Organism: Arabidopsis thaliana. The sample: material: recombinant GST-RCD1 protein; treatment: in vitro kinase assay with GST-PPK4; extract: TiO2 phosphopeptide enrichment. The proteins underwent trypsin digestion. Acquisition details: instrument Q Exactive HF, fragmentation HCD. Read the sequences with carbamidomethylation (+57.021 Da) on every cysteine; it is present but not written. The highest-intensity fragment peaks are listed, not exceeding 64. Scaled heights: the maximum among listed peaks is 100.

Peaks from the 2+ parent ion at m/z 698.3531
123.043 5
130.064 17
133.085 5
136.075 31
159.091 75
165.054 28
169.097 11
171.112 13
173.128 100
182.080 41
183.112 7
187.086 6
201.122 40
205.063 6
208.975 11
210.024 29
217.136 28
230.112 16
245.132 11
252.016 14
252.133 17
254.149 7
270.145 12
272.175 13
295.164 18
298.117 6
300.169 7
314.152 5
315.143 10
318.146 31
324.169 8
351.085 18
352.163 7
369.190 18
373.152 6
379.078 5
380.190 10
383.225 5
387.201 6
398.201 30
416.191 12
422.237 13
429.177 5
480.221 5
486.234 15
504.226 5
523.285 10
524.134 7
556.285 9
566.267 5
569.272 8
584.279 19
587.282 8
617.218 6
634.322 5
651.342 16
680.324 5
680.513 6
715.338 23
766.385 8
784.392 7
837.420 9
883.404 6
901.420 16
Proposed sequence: LGM[Oxidation]PATQWISIY, high, 99%
PTMs: oxidation on M3
Error: +0.9 ppm
Intensity explained: 48%
Bond coverage: 8 of 11
Observed mass: 1394.692 Da
Peptide ends: one end was not made by the enzyme
Residues the ladder does not order: L1-G2, P4-A5, I9-S10
Identified fragments:
mz,ion
159.091,W immonium
182.080,y1
318.146,b3
136.075,Y immonium
398.201,int PATQ
715.338,b7
584.279,int PATQW
369.190,int WIS-H2O
295.164,y2
252.133,int PAT-H2O
651.342,b7-CH4SO
901.420,b8
486.234,b5
422.237,b5-CH4SO
171.112,b2
416.191,int TQW
270.145,int PAT
523.285,b6-CH4SO
837.420,b8-CH4SO
587.282,b6
569.272,b6-H2O
254.149,b3-CH4SO
387.201,int WIS
883.404,b8-H2O
373.152,int GM[Oxidation]PA